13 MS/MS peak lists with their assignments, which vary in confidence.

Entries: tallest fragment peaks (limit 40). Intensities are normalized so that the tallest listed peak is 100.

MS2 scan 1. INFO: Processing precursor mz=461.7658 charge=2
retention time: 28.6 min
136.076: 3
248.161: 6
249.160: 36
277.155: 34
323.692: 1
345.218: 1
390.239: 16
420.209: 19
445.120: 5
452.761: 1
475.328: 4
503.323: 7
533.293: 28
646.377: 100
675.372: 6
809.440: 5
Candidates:
* LYLIGDTK (0.99)
Interpreted peaks: y2 (248.161), y4 (420.209), y5 (533.293), y6 (646.377), y6^2 (323.692), y7 (809.440), b2 (277.155), b3 (390.239), b4 (503.323), b6 (675.372), a2 (249.160), a4 (475.328), precursor-H2O^2 (452.761), immonium Y (136.076)

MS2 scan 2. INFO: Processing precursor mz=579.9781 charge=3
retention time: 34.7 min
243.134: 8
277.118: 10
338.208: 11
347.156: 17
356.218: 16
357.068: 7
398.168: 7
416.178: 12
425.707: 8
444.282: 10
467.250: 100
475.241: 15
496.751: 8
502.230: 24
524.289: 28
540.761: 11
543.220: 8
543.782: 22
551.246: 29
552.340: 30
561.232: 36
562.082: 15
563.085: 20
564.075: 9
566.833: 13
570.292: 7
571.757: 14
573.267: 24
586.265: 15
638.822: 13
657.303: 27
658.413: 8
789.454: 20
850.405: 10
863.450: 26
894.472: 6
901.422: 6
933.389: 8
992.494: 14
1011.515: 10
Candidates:
* HQELVNEVMTLPSIK (0.90)
Interpreted peaks: y4 (444.282), y6 (658.413), y7 (789.454), b7 (850.405), b7^2 (425.707), b8^2 (475.241), b9^2 (540.761), b11-H2O^2 (638.822)

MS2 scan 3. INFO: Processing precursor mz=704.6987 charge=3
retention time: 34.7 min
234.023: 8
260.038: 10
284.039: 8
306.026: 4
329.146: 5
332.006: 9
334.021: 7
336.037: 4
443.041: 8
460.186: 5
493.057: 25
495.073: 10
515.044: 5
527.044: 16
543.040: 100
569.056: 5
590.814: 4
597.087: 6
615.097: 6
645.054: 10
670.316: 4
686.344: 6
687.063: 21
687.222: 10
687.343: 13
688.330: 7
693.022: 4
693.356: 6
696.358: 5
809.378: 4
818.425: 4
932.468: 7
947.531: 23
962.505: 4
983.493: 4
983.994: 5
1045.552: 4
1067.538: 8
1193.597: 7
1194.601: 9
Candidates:
* STDLEVTHLALNDGTVEGLK (0.90)
Interpreted peaks: y8 (818.425), y9 (932.468), y10 (1045.552), y18^2 (962.505), b10 (1067.538), b11^2 (590.814), b19^2 (983.493), b19^2+i (983.994)

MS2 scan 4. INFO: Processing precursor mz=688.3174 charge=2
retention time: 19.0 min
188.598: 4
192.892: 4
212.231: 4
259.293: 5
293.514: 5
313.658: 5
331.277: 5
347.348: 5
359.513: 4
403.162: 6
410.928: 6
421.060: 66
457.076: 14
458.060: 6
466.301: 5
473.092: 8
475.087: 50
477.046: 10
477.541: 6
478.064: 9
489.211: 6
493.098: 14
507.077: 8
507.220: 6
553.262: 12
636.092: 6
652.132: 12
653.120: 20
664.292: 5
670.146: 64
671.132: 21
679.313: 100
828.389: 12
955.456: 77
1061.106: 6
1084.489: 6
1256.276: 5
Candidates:
* QYQQFQNYEK (0.90)
Interpreted peaks: y4 (553.262), y6 (828.389), y8 (1084.489), y5-NH3 (664.292), b3-NH3 (403.162), precursor-H2O^2 (679.313)

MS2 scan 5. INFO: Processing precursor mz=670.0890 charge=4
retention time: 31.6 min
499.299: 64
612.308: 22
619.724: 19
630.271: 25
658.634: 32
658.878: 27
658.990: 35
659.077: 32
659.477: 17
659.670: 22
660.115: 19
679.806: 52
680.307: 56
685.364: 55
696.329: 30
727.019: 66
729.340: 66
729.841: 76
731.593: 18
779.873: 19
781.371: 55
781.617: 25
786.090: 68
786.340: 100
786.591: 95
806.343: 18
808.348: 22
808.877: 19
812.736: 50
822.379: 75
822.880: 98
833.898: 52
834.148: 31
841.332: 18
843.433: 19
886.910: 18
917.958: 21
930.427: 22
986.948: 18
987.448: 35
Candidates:
* LQNLNDYDLTHLHSAVSAGEPLNR (0.60)
Interpreted peaks: y4 (499.299), y6 (685.364), y8 (843.433), y22^3 (812.736), b16^2 (917.958), b16^3 (612.308), b20^3 (727.019)

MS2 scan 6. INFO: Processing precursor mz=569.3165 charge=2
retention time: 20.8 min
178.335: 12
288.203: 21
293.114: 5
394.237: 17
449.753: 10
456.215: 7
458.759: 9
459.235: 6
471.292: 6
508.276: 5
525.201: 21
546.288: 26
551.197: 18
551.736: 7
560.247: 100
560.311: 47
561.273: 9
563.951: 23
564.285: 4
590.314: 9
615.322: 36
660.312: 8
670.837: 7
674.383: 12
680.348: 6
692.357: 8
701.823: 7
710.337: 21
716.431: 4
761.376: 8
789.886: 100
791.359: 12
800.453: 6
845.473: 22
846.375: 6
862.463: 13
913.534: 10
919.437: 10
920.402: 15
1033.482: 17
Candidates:
* HSISEIPNIK (0.90)
Interpreted peaks: y4 (471.292), y7 (800.453), y8 (913.534), precursor-H2O^2 (560.311)

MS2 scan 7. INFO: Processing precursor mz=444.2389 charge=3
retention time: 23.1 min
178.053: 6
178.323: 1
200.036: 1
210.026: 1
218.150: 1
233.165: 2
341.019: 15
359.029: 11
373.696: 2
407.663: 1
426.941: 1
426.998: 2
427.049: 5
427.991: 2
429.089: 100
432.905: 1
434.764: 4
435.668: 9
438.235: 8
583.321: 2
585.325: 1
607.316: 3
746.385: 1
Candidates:
* VKDLEYTNHLV (0.90)
Interpreted peaks: y5 (583.321), y6 (746.385), y6^2 (373.696), b5 (585.325), b10^2 (607.316), precursor-H2O^3 (438.235)

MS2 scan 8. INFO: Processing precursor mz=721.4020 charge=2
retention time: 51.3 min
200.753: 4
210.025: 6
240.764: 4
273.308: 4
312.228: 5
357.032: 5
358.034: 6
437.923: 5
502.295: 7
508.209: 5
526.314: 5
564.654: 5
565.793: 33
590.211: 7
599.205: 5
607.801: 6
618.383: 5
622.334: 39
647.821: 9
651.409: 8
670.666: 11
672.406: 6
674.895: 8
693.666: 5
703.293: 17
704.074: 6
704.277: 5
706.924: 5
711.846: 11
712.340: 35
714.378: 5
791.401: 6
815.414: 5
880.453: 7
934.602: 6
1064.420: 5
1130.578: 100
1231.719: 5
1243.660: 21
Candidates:
* VVLPLEGLIDMDK (0.90)
Interpreted peaks: y4 (508.209), y7 (791.401), y10 (1130.578), y10^2 (565.793), y11 (1243.660), y11^2 (622.334), b3 (312.228), b6 (651.409), b9 (934.602)

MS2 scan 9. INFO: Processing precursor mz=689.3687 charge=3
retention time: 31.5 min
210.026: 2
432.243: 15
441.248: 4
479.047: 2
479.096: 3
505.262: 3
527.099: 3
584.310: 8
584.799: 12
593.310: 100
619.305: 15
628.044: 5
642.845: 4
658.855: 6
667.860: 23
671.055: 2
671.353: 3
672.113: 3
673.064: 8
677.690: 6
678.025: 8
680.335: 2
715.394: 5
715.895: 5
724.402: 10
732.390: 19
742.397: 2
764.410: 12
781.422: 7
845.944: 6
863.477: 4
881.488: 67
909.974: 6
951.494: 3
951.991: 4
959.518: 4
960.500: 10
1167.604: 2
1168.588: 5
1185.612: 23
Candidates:
* AHVIYPTVPENLINEQTK (0.99)
Interpreted peaks: y4 (505.262), y5 (619.305), y6 (732.390), y8 (959.518), y10 (1185.612), y10^2 (593.310), y11^2 (642.845), b8 (881.488), b8^2 (441.248), b12^2 (667.860), b13^2 (724.402), b14^2 (781.422), b15^2 (845.944), b16^2 (909.974), b17^2 (960.500), y10-H2O (1167.604), y10-NH3 (1168.588), y10-NH3^2 (584.799), b7-H2O (764.410), b8-H2O (863.477), b8-H2O^2 (432.243), b12-H2O^2 (658.855), b13-H2O^2 (715.394), b13-NH3^2 (715.895), b17-H2O^2 (951.494), b17-NH3^2 (951.991)

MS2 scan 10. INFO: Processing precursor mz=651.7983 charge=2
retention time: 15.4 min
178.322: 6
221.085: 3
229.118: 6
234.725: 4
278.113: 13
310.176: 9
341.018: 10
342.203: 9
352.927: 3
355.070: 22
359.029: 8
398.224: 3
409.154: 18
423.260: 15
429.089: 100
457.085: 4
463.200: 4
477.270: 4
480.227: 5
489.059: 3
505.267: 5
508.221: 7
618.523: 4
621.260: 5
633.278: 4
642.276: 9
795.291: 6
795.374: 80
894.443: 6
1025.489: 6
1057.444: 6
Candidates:
* YNMVPDHAEAR (0.90)
Interpreted peaks: y7 (795.374), y8 (894.443), y9 (1025.489), b2 (278.113), b3 (409.154), b4 (508.221), b9 (1057.444), a4 (480.227), int PDHAEA (621.260)

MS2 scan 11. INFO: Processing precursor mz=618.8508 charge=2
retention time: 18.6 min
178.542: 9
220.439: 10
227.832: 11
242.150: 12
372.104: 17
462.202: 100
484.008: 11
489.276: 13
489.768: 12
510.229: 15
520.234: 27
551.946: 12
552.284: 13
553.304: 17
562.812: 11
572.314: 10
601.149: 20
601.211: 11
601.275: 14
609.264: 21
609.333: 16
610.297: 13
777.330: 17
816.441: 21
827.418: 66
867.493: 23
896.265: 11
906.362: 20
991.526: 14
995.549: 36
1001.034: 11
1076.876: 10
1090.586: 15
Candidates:
* LQQELHEIVK (0.90)
Interpreted peaks: y7 (867.493), y8 (995.549), b2 (242.150), b8 (991.526), b9 (1090.586), y8-H2O^2 (489.276), y8-NH3^2 (489.768), y9-H2O^2 (553.304)

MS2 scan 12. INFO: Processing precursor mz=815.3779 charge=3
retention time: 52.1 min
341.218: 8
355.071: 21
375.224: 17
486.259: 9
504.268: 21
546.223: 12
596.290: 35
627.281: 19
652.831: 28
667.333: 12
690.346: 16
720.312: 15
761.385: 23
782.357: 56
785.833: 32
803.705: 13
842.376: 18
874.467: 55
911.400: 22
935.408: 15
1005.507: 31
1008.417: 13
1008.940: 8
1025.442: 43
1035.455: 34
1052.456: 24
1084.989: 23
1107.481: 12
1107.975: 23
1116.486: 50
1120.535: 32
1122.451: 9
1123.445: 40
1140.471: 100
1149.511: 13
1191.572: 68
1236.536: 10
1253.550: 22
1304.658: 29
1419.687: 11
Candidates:
* IVQSFDALMDALDNEDYEVEK (0.99)
Interpreted peaks: y3 (375.224), y4 (504.268), y5 (667.333), y6 (782.357), y7 (911.400), y8 (1025.442), y9 (1140.471), y10 (1253.550), y10^2 (627.281), y12^2 (720.312), y13^2 (785.833), y14^2 (842.376), y16^2 (935.408), y17^2 (1008.940), y18^2 (1052.456), y19^2 (1116.486), b3 (341.218), b6 (690.346), b7 (761.385), b8 (874.467), b9 (1005.507), b10 (1120.535), b11 (1191.572), b12 (1304.658), b13 (1419.687), y4-H2O (486.259), y8-NH3 (1008.417), y9-H2O (1122.451), y9-NH3 (1123.445), y10-NH3 (1236.536), y19-H2O^2 (1107.481), y19-NH3^2 (1107.975)

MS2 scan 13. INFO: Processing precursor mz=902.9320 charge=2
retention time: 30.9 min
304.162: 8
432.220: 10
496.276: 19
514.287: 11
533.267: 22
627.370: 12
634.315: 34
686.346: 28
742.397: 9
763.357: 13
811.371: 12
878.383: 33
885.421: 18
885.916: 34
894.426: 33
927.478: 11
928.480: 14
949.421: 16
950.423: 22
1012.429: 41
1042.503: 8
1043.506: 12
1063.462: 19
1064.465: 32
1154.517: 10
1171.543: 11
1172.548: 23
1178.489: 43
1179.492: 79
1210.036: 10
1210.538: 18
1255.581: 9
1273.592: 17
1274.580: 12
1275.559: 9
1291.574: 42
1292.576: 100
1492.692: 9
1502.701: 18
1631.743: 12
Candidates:
* ALESIIDNADETTQER (0.99)
Interpreted peaks: y2 (304.162), y3 (432.220), y4 (533.267), y5 (634.315), y6 (763.357), y7 (878.383), y8 (949.421), y9 (1063.462), y10 (1178.489), y11 (1291.574), b5 (514.287), b6 (627.370), b7 (742.397), b9 (927.478), b10 (1042.503), b11 (1171.543), b5-H2O (496.276), b11-NH3 (1154.517)

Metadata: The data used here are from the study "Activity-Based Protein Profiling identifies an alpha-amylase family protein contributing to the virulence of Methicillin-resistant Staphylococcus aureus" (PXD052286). The sample was taken from Staphylococcus aureus. Recorded for this sample: strain: USA300 JE2; material: cells; medium: tryptic soy agar with 100 mM MgCl2; time: 24 h growth; extract: streptavidin enrichment of probe-labelled proteins. Digestion enzyme: trypsin. Note that the data were acquired on LTQ Orbitrap with CID fragmentation.